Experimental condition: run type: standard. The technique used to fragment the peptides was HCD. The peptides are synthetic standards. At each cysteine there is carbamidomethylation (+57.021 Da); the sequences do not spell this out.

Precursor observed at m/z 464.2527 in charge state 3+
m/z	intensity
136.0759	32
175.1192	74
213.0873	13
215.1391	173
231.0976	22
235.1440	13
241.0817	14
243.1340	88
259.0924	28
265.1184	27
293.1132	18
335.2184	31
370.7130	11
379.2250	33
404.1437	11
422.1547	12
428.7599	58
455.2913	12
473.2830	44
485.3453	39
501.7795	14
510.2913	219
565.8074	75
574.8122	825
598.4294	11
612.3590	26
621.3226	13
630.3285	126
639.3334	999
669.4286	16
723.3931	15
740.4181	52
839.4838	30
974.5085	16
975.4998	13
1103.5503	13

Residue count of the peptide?
11 residues.

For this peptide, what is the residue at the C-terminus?
Arginine, i.e. R.

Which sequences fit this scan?
IEEYVQRGLQR (0.99)

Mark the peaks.
136.0759 is immonium Y; 175.1192 is y(1); 215.1391 is a(2); 231.0976 is int(EE-CO); 241.0817 is int(EE-H2O); 243.1340 is b(2); 259.0924 is int(EE); 265.1184 is int(EY-CO); 293.1132 is int(EY); 370.7130 is y(6)-NH3++; 379.2250 is y(6)++; 404.1437 is int(EEY-H2O); 422.1547 is int(EEY); 428.7599 is y(7)++; 473.2830 is y(4); 501.7795 is y(8)-NH3++; 510.2913 is y(8)++; 565.8074 is y(9)-H2O++; 574.8122 is y(9)++; 612.3590 is y(5)-NH3; 630.3285 is y(10)-H2O++; 639.3334 is y(10)++; 740.4181 is y(6)-NH3; 839.4838 is y(7)-NH3

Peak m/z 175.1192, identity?
What appears at m/z 175.1192 is y(1), namely the last residue (R), charge 1+.

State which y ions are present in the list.
y1, y4, y6, y7, y8, y9 and y10.